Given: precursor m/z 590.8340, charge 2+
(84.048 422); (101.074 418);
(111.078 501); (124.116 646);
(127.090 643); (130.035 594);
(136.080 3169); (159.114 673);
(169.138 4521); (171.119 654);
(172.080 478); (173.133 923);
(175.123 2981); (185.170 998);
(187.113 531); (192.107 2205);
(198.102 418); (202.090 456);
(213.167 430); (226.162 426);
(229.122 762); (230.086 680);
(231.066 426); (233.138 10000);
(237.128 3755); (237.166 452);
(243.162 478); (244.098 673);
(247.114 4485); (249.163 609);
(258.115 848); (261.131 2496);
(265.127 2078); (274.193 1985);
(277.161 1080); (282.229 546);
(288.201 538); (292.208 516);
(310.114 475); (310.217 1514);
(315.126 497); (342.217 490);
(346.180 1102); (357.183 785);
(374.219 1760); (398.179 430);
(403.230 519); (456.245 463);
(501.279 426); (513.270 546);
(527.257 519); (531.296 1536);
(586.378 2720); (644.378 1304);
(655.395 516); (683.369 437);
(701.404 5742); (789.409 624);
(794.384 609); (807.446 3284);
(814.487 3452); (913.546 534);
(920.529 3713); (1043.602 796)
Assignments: 233.138: a2, 920.529: y7, 807.446: y6, 136.080: imm Y, 175.123: y1, 261.131: b2, 274.193: y2, 374.219: b3, 531.296: y4, 310.217: b3-CH4SO, 644.378: y5, 357.183: internal-QEV, 789.409: y6-H2O, 513.270: y4-H2O, 403.230: y3, 84.048: imm E-H2O, 101.074: imm Q
Suggested sequence: M[Oxidation]ILYLQEVR
Probability: 99%
Could also be: n/a
Mods: oxidation on M1
Monoisotopic mass: 1179.6322 Da
Precursor mass error: +18.0 ppm
Explained intensity: 42%
Backbone bonds with an ion: 7 of 8
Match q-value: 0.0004
Stretches of unproven order: M1-I2

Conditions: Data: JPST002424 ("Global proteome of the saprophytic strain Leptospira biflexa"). Experimental condition: organism: Leptospira biflexa; strain: serovar Patoc strain Patoc 1 (Paris); fraction: gel section 9. Protease for the digest: trypsin. Mass spectrometer used: Q Exactive.